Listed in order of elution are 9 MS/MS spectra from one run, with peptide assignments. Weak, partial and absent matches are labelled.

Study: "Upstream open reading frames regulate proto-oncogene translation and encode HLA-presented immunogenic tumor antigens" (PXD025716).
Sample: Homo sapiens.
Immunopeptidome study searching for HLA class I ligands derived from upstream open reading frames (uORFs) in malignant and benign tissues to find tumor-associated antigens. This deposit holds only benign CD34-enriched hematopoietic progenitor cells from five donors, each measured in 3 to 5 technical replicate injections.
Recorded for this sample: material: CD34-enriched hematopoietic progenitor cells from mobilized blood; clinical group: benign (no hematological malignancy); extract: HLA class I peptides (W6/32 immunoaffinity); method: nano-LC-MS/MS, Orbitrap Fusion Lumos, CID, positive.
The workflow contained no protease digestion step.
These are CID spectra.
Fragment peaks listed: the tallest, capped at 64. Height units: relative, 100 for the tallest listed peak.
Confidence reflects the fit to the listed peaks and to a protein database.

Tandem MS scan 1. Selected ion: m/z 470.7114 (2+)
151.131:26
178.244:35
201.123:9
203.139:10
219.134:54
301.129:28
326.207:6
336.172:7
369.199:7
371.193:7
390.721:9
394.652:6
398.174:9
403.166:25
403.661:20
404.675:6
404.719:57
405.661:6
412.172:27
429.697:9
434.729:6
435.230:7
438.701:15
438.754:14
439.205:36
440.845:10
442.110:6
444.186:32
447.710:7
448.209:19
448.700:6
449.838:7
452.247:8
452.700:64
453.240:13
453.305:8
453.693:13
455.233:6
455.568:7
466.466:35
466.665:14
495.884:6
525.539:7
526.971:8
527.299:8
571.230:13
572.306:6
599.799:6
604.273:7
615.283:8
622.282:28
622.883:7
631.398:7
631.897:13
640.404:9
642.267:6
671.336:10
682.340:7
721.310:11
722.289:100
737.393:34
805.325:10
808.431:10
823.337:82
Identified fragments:
  219.134 y2
  301.129 b2
  722.289 b6
  823.337 b7
  412.172 b7(2+)
  201.123 y2-18
  622.282 y6-18
  805.325 b7-18
  403.166 b7-18(2+)
  403.661 b7-17(2+)
Candidate: YHSNGYTV (leaning, 80%); alternatively none of these (doubtful, 20%)

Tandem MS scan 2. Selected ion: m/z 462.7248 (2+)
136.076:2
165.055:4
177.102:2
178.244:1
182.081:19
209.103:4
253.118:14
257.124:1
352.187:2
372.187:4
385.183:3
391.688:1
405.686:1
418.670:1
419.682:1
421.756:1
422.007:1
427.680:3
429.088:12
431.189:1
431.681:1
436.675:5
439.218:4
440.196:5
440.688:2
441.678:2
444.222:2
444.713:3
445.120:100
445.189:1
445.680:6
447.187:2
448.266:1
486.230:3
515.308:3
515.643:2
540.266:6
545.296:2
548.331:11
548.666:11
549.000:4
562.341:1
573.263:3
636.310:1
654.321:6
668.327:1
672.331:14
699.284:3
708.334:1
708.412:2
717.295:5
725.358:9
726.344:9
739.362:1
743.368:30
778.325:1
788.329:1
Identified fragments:
  182.081 y1
  253.118 y2
  352.187 y3
  439.218 y4
  540.266 y5
  668.327 y6
  739.362 y7
  257.124 b3
  385.183 b4
  486.230 b5
  573.263 b6
  672.331 b7
  743.368 b8
  654.321 b7-18
  725.358 b8-18
  726.344 b8-17
  372.187 int AAQT
  136.076 Imm-Y
Candidate: NAAQTSVAY (confident, 99%)
Matched intensity: 38%
Residues whose order the peaks leave open: N1-A2

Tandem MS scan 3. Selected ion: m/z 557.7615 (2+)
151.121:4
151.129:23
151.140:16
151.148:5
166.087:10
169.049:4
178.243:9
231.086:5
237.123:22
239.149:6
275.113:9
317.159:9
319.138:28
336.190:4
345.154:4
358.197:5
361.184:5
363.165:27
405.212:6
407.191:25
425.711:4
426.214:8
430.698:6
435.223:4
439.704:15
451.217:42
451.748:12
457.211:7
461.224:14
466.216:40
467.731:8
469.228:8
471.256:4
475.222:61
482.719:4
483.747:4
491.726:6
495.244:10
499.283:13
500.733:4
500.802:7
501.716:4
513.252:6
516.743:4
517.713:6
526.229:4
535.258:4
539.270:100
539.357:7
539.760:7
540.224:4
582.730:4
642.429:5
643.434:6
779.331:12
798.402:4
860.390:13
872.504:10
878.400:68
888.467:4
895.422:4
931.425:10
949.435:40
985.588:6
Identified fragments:
  166.087 y1
  237.123 y2
  336.190 y3
  779.331 b7
  878.400 b8
  439.704 b8(2+)
  949.435 b9
  475.222 b9(2+)
  860.390 b8-18
  430.698 b8-18(2+)
  931.425 b9-18
  466.216 b9-18(2+)
  405.212 int SFVA
Candidate: ERDSGSFVAF (fairly confident, 90%)
Matched intensity: 37%
Residues whose order the peaks leave open: E1-F7

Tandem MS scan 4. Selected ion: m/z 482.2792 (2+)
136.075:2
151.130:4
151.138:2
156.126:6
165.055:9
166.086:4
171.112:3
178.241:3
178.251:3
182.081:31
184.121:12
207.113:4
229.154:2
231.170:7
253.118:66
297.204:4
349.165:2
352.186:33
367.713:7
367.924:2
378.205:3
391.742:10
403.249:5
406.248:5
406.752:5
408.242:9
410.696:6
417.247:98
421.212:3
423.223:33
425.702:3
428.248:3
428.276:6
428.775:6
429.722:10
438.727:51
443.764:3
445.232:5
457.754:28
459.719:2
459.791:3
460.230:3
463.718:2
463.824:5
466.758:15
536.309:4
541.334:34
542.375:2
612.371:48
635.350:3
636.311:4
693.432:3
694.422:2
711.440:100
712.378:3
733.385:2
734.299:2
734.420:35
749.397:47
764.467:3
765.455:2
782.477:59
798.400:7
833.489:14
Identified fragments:
  182.081 y1
  253.118 y2
  352.186 y3
  423.223 y4
  536.309 y5
  428.248 b4
  541.334 b5
  612.371 b6
  711.440 b7
  782.477 b8
  733.385 y7-18
  693.432 b7-18
  764.467 b8-18
  765.455 b8-17
  171.112 int AV
  136.075 Imm-Y
Candidate: IVSQIAVAY (confident, 99%)
Matched intensity: 47%
Residues whose order the peaks leave open: I1-Q4

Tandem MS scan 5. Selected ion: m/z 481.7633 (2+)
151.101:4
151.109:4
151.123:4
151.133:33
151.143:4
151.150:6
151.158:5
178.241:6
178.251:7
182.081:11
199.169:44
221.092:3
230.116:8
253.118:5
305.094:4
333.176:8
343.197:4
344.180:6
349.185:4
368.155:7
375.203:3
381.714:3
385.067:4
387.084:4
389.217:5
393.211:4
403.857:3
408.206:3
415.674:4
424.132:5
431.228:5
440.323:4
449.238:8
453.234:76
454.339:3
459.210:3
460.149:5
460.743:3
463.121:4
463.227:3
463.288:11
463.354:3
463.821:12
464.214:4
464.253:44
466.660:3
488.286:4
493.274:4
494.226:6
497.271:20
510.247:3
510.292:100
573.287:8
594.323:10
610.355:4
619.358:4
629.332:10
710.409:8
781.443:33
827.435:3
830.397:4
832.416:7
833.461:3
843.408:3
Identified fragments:
  182.081 y1
  253.118 y2
  453.234 y4
  510.292 b5
  710.409 b7
  781.443 b8
Candidate: LPEGITVAY (leaning, 70%); alternatively none of these (doubtful, 30%)

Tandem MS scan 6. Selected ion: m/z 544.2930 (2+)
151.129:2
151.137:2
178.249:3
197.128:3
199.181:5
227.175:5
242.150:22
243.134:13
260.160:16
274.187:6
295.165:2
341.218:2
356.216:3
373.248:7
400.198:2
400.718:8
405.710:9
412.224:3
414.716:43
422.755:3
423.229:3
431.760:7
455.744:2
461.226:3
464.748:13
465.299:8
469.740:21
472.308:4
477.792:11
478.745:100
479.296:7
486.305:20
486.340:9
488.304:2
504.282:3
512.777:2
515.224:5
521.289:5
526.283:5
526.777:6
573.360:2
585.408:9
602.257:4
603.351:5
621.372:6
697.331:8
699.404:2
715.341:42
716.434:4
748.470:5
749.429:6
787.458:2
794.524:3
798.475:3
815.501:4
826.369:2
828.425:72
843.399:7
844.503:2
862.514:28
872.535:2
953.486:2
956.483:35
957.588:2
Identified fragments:
  260.160 y2
  373.248 y3
  573.360 y5
  787.458 y7
  400.198 b3
  515.224 b4
  602.257 b5
  715.341 b6
  828.425 b7
  414.716 b7(2+)
  956.483 b8
  478.745 b8(2+)
  242.150 y2-18
  243.134 y2-17
  356.216 y3-17
  697.331 b6-18
  405.710 b7-18(2+)
  469.740 b8-18(2+)
Candidate: YHVDSLLQL (confident, 99%)
Matched intensity: 62%
Residues whose order the peaks leave open: Y1-H2
Looks chimeric with: ILNYVLVRV, charge 2, m/z 544.85; its peaks: b2 227.175, y2 274.187, b3 341.218, y4 486.340, b4 504.282, y5 585.408, b5 603.351, b6 716.434, y6 748.470, b7 815.501, y7 862.514

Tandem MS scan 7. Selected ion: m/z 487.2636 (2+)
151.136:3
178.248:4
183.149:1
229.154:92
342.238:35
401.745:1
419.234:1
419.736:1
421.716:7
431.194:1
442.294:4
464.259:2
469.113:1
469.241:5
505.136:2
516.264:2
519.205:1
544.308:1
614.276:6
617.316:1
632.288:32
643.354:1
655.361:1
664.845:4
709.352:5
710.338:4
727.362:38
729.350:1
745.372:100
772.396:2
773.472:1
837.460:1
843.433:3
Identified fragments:
  229.154 y2
  342.238 y3
  519.205 b5
  632.288 b6
  745.372 b7
  614.276 b6-18
  727.362 b7-18
Candidate: TQDSSILPL (fairly confident, 90%)
Matched intensity: 83%
Residues whose order the peaks leave open: T1-S5, P8-L9

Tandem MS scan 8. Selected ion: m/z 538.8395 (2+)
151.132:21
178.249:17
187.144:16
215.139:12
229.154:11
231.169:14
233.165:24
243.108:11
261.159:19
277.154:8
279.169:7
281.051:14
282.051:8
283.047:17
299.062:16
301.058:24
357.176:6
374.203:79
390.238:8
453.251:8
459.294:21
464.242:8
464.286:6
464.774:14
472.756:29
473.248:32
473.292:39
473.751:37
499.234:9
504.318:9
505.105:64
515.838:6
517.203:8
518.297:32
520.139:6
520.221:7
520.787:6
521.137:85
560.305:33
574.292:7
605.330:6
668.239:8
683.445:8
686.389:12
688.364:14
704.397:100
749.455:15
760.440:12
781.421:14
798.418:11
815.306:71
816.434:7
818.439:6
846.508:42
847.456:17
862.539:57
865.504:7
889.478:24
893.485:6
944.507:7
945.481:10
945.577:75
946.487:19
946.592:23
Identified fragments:
  231.169 y2
  749.455 y6
  862.539 y7
  215.139 b2
  683.445 b6
  846.508 b7
  945.577 b8
  473.292 b8(2+)
  464.286 b8-18(2+)
  464.774 b8-17(2+)
  187.144 a2
  504.318 int KLYV
Candidate: TLLNKLYVI (confident, 99%)
Matched intensity: 23%
Residues whose order the peaks leave open: T1-L2, N4-L6

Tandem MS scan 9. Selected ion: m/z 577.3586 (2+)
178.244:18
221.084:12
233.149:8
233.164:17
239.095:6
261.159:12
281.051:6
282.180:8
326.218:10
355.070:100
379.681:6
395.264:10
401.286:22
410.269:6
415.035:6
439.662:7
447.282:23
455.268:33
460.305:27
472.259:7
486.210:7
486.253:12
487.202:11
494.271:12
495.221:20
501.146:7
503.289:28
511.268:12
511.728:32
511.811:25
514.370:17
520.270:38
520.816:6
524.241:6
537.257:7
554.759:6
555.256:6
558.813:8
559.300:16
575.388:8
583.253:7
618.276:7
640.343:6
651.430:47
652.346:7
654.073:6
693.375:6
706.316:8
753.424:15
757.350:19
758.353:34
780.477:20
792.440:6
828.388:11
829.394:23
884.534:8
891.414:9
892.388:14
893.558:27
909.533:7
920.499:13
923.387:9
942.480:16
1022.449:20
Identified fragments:
  401.286 y3
  514.370 y4
  651.430 y5
  326.218 y5(2+)
  780.477 y6
  893.558 y7
  447.282 y7(2+)
  261.159 b2
  503.289 b4
  640.343 b5
  753.424 b6
  909.533 b7
  455.268 b7(2+)
  511.811 b8(2+)
  233.164 a2
Candidate: FLLEHIRIL (confident, 99%)
Matched intensity: 32%
Residues whose order the peaks leave open: F1-L2